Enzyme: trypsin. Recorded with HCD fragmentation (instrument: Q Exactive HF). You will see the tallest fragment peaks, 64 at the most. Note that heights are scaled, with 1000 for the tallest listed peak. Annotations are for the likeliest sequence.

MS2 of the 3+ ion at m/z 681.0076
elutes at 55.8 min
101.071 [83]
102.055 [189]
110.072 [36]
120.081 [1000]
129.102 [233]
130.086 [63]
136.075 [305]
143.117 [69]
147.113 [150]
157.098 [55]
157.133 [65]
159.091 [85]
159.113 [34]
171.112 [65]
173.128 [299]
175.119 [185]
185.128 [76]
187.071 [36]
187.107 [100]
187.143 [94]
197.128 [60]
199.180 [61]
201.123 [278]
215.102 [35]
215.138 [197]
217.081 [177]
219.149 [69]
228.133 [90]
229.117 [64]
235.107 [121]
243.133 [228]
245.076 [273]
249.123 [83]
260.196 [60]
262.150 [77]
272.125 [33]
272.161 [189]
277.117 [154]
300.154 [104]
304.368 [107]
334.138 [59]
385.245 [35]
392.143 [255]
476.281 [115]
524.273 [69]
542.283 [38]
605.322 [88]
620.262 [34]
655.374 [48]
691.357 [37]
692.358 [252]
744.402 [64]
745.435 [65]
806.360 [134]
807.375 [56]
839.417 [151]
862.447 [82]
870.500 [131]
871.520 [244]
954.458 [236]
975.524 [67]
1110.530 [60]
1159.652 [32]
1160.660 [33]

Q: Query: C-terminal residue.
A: Arginine, i.e. R.

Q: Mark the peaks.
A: y1 +R 175.119, y2 +S 262.150, y4 +TL 476.281, y5 +E 605.322, y6 +S 692.358, y7 +F 839.417, y8 +D 954.458, y10 +GV 1110.530, b2 +IE 243.133, b5 +IEG 542.283, b6 +L 655.374, b5-H2O 524.273, a2 215.138, int. GVD 272.125, int. IEG 300.154, int. FEG 334.138, immonium E 102.055, immonium F 120.081

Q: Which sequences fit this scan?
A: IEIEGLFEGVDFSETLSR
Probability: 0.99

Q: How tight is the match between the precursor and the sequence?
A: Theoretical m/z = 681.0090, thus error = -2.0 ppm.

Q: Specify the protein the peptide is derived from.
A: Uncharacterized protein (PCOR1329_LOCUS55977, A0ABN9V9S6, Prorocentrum cordatum), residues 2255 to 2272 (shared; other genes: 2).

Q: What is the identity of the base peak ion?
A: It is immonium F at m/z 120.081: the immonium ion of phenylalanine.

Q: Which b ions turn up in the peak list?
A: b2, b5 and b6.